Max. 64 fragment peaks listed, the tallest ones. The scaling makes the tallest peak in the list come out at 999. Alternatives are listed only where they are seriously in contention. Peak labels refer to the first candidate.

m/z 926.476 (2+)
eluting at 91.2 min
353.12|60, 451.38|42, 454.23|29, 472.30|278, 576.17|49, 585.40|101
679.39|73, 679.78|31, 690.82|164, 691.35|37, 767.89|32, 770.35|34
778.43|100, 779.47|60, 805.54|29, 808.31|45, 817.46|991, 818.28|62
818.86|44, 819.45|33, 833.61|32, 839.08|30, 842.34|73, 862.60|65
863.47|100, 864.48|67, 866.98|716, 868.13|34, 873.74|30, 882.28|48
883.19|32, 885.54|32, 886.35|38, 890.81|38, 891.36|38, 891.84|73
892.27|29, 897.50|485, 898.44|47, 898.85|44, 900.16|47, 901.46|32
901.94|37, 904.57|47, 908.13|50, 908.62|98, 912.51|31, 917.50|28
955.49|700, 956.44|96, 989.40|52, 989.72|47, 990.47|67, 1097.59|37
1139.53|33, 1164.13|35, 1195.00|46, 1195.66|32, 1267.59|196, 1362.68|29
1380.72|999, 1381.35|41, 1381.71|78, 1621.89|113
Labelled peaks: {"454.23": "y5-H2O", "472.30": "y5", "585.40": "y6", "842.34": "b4", "897.50": "y9", "898.44": "y9+i", "917.50": "parent-H2O^2", "955.49": "b5", "956.44": "b5+i", "1139.53": "b7", "1267.59": "b8", "1362.68": "b9-H2O", "1380.72": "b9"}
Top candidate: (+304.21)-DC(+57.02)FDIPSQLPGVVT
Chance of being right: 0.90
Modifications: a TMTpro tag on the N-terminus and carbamidomethylation on C2; Elemental formula: C76[13C]7H131N17[15N]2O26S; Explained intensity: 42%; Backbone bonds with an ion: 5 of 13; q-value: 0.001; Precursor neutral mass: 1850.937 Da; Cleavage: one end was not made by the enzyme; Order not shown by the fragments: D1-D4, P6-S7, P10-T14

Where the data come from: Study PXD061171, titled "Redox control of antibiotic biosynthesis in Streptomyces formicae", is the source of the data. The sample derives from Streptomyces formicae. The sample: material: whole-cell biomass; medium: SFM agar; time: 5 days growth. Digestion was done with trypsin. Note that the data were acquired on Orbitrap Eclipse with CID fragmentation. MS2 resolution: low (0.5 m/z tolerance).